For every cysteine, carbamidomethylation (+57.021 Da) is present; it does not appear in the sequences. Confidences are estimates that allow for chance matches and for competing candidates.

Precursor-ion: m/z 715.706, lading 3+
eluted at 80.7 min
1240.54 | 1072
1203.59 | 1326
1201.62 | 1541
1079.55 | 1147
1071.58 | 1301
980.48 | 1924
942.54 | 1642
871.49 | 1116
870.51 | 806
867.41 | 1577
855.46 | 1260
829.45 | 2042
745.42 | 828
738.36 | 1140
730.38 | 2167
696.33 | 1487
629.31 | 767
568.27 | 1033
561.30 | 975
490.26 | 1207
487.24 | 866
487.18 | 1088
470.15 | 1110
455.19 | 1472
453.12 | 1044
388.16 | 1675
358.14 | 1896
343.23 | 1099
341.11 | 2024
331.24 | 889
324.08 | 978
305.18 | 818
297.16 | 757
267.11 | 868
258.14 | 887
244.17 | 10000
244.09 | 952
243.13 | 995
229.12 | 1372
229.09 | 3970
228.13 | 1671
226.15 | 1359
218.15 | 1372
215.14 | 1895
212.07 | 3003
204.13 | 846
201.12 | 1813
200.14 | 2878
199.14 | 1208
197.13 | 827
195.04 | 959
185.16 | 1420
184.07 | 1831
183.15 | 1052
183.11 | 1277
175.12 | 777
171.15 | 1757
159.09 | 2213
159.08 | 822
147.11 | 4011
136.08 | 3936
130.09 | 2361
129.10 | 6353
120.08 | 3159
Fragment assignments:
mz,ion
147.11,y1 +K
218.15,y2 +A
331.24,y3 +L
738.36,y6 +YED
867.41,y7 +E
980.48,y8 +L
1079.55,y9 +V
455.19,b4
568.27,b5 +I
696.33,b6 +Q
129.10,y1-H2O
130.09,y1-NH3
200.14,y2-H2O
201.12,y2-NH3
136.08,immonium Y
First choice: TSHEIQKIEVLEYEDLAK (confidence 0.99)
Chemical formula: C95H153N23O33; Calculated monoisotopic mass: 2144.1001 Da; Explained intensity: 30%; Cleavages seen: 10 of 17; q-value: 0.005; Precursor neutral mass: 2144.096 Da; Order not fixed by the main ion series: T1-E4, K7-E9, Y13-D15

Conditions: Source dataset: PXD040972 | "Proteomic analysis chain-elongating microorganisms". Conditions of this sample: organism: Clostridium kluyveri-dominated enrichment culture; material: cell pellet; medium: mineral medium. Proteins were proteolysed with trypsin. For these measurements the instrument was Q Exactive and fragmentation was done by HCD.